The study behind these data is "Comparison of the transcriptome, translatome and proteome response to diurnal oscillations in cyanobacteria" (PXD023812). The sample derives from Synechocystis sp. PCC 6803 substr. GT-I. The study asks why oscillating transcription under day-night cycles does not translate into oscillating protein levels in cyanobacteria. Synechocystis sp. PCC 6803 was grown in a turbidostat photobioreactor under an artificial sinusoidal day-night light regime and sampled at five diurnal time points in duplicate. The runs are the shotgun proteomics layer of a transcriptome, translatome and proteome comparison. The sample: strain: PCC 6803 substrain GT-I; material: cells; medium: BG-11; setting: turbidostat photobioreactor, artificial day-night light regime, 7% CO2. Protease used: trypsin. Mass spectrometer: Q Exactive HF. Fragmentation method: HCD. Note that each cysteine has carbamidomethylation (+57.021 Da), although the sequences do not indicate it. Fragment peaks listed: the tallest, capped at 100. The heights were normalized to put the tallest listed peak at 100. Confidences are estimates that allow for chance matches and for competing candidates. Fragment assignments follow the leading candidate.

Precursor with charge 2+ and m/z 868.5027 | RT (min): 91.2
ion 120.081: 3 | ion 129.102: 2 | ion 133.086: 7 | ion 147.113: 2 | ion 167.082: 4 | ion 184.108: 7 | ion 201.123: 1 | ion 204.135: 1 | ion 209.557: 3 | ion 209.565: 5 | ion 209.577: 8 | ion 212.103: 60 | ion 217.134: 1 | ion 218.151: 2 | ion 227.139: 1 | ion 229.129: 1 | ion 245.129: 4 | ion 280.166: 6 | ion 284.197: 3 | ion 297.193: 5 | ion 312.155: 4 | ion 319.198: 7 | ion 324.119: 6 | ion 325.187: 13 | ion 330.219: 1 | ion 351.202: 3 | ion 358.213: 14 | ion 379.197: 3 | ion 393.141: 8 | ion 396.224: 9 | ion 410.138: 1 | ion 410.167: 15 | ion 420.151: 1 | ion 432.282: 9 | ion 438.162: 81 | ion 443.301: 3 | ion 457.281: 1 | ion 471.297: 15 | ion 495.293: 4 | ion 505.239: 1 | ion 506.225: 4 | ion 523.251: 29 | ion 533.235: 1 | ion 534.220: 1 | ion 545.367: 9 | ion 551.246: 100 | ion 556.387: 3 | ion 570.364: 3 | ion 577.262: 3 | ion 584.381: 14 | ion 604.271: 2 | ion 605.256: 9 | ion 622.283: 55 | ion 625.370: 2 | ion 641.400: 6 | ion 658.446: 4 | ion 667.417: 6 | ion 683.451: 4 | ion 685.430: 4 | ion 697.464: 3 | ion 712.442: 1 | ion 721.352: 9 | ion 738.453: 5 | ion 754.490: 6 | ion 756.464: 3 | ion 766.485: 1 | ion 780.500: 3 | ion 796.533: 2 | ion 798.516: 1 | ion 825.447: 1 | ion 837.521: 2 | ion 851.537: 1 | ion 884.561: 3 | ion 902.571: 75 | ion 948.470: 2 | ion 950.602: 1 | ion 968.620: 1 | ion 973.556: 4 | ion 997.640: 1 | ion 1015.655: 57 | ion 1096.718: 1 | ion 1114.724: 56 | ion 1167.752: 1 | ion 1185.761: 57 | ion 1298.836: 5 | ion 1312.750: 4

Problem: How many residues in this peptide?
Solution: 16 residues.

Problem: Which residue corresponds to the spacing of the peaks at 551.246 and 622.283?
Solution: With a residue mass of 71.037, alanine (A) matches the gap of 71.037.

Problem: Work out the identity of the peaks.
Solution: y1 = 147.11 | y2 = 218.15 | y3 = 319.20 | y4 = 432.28 | y5 = 545.37 | y6 = 658.45 | y8 = 902.57 | y9 = 1015.66 | y10 = 1114.72 | y11 = 1185.76 | y12 = 1298.84 | b3 = 324.12 | b4 = 438.16 | b5 = 551.25 | b6 = 622.28 | b7 = 721.35 | y1-H2O = 129.10 | y2-NH3 = 201.12 | y8-H2O = 884.56 | y9-H2O = 997.64 | y10-H2O = 1096.72 | y11-H2O = 1167.75 | y11-H2O^2 = 584.38 | b4-H2O = 420.15 | b5-H2O = 533.24 | b5-NH3 = 534.22 | b6-H2O = 604.27 | b6-NH3 = 605.26 | a4 = 410.17 | a5 = 523.25 | int PN-CO = 184.11 | int PN = 212.10 | int PF-CO = 217.13 | int PF = 245.13 | int LAV = 284.20 | int PNL = 325.19 | int IPF = 358.21 | int PNLA = 396.22 | int VIPF = 457.28 | int IPFI = 471.30 | int PNLAV = 495.29 | int PFILLT = 685.43 | immonium F = 120.08

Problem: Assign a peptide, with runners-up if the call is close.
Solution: (-17.03)-QDPNLAVIPFILLTAK 0.99

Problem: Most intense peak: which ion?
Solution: m/z 551.246 is b5: the first 5 residues (QDPNL), charge 1+.

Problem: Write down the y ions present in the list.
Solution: y1, y2, y3, y4, y5, y6, y8, y9, y10, y11 and y12.

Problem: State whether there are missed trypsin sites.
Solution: The peptide contains none.

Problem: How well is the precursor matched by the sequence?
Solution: Since the calculated m/z is 868.5033, the error works out to -0.7 ppm.